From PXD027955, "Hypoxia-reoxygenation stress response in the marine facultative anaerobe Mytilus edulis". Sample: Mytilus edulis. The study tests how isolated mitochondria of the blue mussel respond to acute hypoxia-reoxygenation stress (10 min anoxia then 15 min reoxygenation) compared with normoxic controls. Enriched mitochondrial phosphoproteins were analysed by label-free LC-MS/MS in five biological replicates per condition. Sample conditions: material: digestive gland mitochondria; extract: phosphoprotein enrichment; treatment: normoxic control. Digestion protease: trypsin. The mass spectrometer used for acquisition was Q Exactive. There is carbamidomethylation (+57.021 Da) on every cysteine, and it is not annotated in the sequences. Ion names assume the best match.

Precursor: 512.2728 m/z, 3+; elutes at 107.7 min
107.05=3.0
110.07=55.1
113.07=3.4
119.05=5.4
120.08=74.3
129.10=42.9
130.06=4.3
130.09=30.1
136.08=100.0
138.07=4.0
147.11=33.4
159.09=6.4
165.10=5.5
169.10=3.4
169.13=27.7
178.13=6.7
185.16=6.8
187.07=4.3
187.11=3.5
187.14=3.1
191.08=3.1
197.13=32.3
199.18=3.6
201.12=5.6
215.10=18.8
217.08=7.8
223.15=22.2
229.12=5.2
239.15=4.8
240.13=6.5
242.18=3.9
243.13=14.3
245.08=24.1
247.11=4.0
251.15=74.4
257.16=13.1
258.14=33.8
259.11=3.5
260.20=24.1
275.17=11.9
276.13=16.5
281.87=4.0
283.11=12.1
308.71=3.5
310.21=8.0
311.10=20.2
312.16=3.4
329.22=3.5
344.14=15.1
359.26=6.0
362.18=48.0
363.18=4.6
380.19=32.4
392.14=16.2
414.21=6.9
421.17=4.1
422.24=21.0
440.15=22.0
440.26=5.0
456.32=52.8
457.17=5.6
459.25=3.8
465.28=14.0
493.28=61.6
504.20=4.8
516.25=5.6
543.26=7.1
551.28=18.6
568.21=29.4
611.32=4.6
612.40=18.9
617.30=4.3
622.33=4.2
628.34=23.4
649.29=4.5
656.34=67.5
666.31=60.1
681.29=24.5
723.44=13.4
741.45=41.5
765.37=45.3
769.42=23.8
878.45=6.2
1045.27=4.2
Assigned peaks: {"129.10": "y1-H2O", "130.09": "y1-NH3", "136.08": "imm Y", "147.11": "y1", "242.18": "y2-H2O", "247.11": "b2-CH4SO", "260.20": "y2", "283.11": "a2", "310.21": "internal PVL", "311.10": "b2", "359.26": "y3", "421.17": "internal YEQ", "440.15": "b3", "456.32": "y4", "568.21": "b4", "612.40": "y6", "617.30": "b5-CH4SO", "681.29": "b5", "723.44": "y7-H2O", "741.45": "y7"}
Matches: {"M[Oxidation]YEQLIEGVPVLK": "very likely"}
Precursor error: -9.6 ppm
Matched intensity: 32%
Bonds covered: 10 of 12
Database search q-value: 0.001
Stretches of unproven order: M1-Y2, G8-V9
Probable co-eluting peptide: HLELYLVDEFQK (3+), giving b2 251.15, y2 275.17, b3 380.19, y3 422.24, b4 493.28, y4 551.28, b5 656.34, y5 666.31, y6 765.37, b6 769.42